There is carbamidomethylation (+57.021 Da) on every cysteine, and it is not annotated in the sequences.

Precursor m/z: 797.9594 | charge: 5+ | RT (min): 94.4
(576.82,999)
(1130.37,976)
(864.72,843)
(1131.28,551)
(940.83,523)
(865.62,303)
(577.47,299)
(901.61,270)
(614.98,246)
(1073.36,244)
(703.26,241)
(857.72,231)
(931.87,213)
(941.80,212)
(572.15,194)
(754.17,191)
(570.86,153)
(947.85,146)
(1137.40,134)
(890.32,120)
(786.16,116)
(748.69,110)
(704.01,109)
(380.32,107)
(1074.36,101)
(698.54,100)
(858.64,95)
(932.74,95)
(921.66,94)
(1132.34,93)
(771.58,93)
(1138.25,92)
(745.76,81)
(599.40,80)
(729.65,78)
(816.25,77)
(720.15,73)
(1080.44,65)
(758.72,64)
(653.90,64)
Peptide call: SGYEFADDRHTCILITPPANPCE(me)DGSHTCAPAGQAR (prob. 15%); SGYEFADDRHTCILITPPANPCED(me)GSHTCAPAGQAR (prob. 15%)
The fragments leave the site open.
What each peak is, taking the likeliest candidate:
599.40  y6
703.26  y20³⁺
720.15  b12²⁺
786.16  b21³⁺
816.25  y15²⁺
864.72  y16²⁺
921.66  y17²⁺
940.83  b16²⁺
1130.37  b20²⁺

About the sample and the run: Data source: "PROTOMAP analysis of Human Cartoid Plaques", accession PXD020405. Sample species: Homo sapiens. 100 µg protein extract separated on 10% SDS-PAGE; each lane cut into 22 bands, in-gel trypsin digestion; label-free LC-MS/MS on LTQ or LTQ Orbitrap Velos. Conditions of this sample: material: carotid atherosclerotic plaque tissue; clinical group: carotid atherosclerosis; method: SDS-PAGE in-gel tryptic digest, label-free LC-MS/MS; fraction: gel band 4. The protease used was trypsin. Fragmentation method: CID. The fragment scans are low resolution (about ±0.5 m/z).